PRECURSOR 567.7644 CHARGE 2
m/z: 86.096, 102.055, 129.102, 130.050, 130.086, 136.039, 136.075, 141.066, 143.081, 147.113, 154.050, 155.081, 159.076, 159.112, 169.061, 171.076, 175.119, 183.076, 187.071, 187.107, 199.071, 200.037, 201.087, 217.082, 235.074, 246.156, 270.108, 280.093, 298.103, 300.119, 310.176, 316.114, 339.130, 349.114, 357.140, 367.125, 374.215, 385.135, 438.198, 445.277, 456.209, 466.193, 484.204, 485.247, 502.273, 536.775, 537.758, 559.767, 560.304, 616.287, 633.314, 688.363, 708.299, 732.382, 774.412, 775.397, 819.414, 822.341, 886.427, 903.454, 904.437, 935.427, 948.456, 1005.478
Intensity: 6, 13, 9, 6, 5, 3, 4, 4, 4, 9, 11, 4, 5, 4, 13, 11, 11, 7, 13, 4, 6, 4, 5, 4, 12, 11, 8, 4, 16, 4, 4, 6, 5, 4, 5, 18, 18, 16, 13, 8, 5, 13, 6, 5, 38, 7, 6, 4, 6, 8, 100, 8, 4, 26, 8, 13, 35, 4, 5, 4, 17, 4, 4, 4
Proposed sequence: EGESVMQQAR, secure, 99%
Precursor mass error: +0.6 ppm | Protein's organism: Prevotella intermedia | Observed mass: 1133.514 Da | Residues the ladder does not order: none
Ions assigned:
a1: 102.055
a2: 159.076
internal SV-CO: 159.112
b2-H2O: 169.061
y1: 175.119
b2: 187.071
internal SV: 187.107
internal ES-H2O: 199.071
internal ES: 217.082
y2: 246.156
b3-H2O: 298.103
b3: 316.114
y3: 374.215
b4-H2O: 385.135
b5-H2O: 484.204
y4-NH3: 485.247
y4: 502.273
y5-NH3: 616.287
y5: 633.314
y6: 732.382
y7: 819.414
y8: 948.456
y9: 1005.478

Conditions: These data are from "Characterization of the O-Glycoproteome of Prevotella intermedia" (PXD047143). The sample under study is from Prevotella intermedia ATCC 25611 = DSM 20706. Recorded for this sample: strain: ATCC 25611. The enzyme used for digestion was trypsin. Instrument for these spectra: Orbitrap Fusion Lumos.